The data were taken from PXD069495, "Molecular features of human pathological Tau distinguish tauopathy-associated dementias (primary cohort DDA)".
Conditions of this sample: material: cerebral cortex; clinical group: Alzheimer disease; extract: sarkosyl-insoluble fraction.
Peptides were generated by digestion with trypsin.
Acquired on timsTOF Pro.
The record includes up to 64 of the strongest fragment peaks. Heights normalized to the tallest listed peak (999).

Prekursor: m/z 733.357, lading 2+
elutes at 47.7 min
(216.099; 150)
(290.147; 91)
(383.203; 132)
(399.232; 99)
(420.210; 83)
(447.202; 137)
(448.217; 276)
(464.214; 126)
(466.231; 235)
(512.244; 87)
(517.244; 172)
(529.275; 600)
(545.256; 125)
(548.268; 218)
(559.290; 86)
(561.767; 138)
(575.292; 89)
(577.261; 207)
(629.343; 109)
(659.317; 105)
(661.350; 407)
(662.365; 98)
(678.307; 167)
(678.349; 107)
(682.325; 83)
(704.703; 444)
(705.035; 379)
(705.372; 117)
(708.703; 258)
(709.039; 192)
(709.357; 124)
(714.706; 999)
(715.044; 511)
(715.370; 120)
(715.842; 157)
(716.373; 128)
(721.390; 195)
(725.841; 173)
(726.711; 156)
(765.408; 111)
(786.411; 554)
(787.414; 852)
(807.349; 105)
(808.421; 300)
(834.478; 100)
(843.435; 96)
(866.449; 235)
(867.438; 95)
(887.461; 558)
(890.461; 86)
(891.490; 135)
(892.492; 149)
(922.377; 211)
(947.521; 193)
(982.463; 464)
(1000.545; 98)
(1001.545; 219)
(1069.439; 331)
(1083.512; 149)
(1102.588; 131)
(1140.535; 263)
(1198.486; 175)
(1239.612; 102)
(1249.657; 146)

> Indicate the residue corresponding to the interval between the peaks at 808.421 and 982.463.
Gap 174.042: cysteine (C) with propionamide, residue mass 174.046.

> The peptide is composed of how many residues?
13 residues.

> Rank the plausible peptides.
1. EPVGTC[Propionamide]FLQDGTK (99%)

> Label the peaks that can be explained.
420.21: y4; 466.23: b5-H2O; 548.27: y5; 561.77: y10-H2O^2+; 661.35: y6; 808.42: y7; 982.46: y8; 1083.51: y9; 1140.54: y10; 1239.61: y11
Likely interfering peptide: SQFTITPGSEQIR, 2+, precursor 732.38. Ions: 216.10: b2; 464.21: b4; 678.35: b6; 786.41: y7; 887.46: y8; 1000.55: y9